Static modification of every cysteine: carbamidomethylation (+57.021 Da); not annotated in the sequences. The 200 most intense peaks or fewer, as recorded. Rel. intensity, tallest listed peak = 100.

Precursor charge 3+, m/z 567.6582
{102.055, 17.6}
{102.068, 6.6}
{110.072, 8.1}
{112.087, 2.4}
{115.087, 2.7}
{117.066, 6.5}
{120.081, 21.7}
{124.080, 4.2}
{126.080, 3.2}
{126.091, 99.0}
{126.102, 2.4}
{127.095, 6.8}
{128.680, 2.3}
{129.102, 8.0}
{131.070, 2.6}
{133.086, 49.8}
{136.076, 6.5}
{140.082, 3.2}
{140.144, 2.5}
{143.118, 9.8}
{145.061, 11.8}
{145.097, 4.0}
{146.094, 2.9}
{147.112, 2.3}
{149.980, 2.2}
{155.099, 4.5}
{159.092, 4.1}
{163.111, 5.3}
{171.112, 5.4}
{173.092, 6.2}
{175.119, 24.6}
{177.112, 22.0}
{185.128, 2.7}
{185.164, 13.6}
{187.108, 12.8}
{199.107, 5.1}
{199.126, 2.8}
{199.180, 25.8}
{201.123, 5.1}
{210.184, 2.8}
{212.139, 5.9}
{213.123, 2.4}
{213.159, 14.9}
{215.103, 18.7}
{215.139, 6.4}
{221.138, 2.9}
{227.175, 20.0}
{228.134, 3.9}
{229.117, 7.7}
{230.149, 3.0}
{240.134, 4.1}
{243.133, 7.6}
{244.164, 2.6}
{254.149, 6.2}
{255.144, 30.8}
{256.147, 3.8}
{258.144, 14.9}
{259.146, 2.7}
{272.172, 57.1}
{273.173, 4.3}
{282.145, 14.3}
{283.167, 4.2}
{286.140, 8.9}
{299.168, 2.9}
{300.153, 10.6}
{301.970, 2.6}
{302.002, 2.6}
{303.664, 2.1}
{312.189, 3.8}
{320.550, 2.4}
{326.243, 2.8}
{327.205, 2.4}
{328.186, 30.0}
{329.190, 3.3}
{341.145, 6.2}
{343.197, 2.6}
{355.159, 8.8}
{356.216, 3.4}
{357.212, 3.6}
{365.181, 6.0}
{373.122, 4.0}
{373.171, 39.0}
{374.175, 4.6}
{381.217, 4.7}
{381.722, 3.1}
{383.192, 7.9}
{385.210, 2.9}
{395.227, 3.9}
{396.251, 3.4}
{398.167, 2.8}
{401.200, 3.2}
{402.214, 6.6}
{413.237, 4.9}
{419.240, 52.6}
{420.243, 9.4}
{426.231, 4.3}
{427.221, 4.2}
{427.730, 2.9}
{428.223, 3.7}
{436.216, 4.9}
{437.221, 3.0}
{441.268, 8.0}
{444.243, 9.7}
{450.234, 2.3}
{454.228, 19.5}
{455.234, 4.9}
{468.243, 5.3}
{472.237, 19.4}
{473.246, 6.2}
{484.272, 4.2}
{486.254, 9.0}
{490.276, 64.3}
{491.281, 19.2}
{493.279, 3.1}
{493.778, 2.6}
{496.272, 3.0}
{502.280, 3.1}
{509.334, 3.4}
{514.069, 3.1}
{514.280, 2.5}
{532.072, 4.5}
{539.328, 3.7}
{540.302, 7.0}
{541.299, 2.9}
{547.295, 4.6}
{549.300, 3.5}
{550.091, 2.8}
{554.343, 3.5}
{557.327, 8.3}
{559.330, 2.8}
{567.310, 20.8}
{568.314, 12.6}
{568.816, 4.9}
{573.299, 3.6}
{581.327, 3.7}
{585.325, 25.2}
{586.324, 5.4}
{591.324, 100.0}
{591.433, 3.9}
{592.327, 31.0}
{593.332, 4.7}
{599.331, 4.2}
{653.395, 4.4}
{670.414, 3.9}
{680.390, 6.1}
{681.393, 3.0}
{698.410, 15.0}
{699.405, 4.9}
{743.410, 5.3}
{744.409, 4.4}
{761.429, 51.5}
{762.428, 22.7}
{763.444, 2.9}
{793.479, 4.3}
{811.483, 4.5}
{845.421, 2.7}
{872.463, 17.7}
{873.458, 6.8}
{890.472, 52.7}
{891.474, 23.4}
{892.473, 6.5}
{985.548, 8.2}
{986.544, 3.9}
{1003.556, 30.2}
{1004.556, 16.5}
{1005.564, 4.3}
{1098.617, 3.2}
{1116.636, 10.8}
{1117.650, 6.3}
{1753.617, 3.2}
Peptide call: SGLDVLLLEK(+42.01)TAFPR (0.99)
Modifications: acetylation on K10 | Bond coverage: 13 of 14 | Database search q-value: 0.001 | Protein match: Electron transfer oxidoreductase (SCO4559, Q9XAQ1) | Order not fixed by the main ion series: S1-G2
Peak annotations:
- 102.055: immonium E
- 112.087: immonium R-NH3
- 117.066: a2
- 120.081: immonium F
- 126.091: immonium K(ac)-NH3
- 127.095: immonium K(ac)-NH3 isotope
- 143.118: immonium K(ac)
- 145.061: b2
- 145.097: internal-TA-CO
- 171.112: internal-GL
- 173.092: internal-TA
- 175.119: y1
- 185.164: internal-VL-CO
- 187.108: internal-DV-CO
- 199.180: internal-LL-CO
- 201.123: internal-LD-CO
- 213.159: internal-VL
- 215.103: internal-DV
- 215.139: internal-LE-CO
- 227.175: internal-LL
- 229.117: internal-LD
- 230.149: a3
- 240.134: b3-H2O
- 243.133: internal-LE
- 255.144: y2-NH3
- 256.147: y2-NH3 isotope
- 258.144: b3
- 259.146: b3 isotope
- 272.172: y2
- 273.173: y2 isotope
- 282.145: internal-EK(+42.01)-H2O
- 286.140: internal-GLD
- 300.153: internal-EK(+42.01)
- 326.243: internal-VLL
- 328.186: internal-LDV
- 329.190: internal-LDV isotope
- 343.197: internal-K(+42.01)TA
- 355.159: b4-H2O
- 356.216: internal-LLE
- 373.171: b4
- 374.175: b4 isotope
- 381.217: y6^2
- 381.722: y6^2 isotope
- 383.192: internal-EK(+42.01)T-H2O
- 385.210: internal-GLDV
- 395.227: internal-LEK(+42.01)-H2O
- 401.200: internal-EK(+42.01)T
- 402.214: y3-NH3
- 413.237: internal-LEK(+42.01)
- 419.240: y3
- 420.243: y3 isotope
- 441.268: internal-LDVL
- 444.243: a5
- 454.228: b5-H2O
- 455.234: b5-H2O isotope
- 472.237: b5
- 490.276: y4
- 491.281: y4 isotope
- 493.279: y8-H2O^2
- 493.778: y8-H2O^2 isotope
- 502.280: y8^2
- 557.327: a6
- 585.325: b6
- 586.324: b6 isotope
- 591.324: y5
- 592.327: y5 isotope
- 593.332: y5 2nd isotope
- 670.414: a7
- 680.390: b7-H2O
- 681.393: b7-H2O isotope
- 698.410: b7
- 761.429: y6
- 762.428: y6 isotope
- 793.479: b8-H2O
- 811.483: b8
- 872.463: y7-H2O
- 890.472: y7
- 891.474: y7 isotope
- 892.473: y7 2nd isotope
- 985.548: y8-H2O
- 986.544: y8-H2O isotope
- 1003.556: y8
- 1004.556: y8 isotope
- 1005.564: y8 2nd isotope
- 1116.636: y9
- 1117.650: y9 isotope

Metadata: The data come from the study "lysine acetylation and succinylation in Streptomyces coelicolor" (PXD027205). Species sampled: Streptomyces coelicolor. The study maps lysine acetylation and succinylation in Streptomyces coelicolor and tests how deleting the sirtuin-type deacylases CobB1 and CobB2 changes them. Wild type was profiled for the acetylome, and wild type, ∆SccobB1 and ∆SccobB2 were quantified in three biological replicates after antibody enrichment of acetylated or succinylated peptides. The proteins had been digested by trypsin. Peptides were fragmented with HCD and the spectra were recorded on Q Exactive HF-X.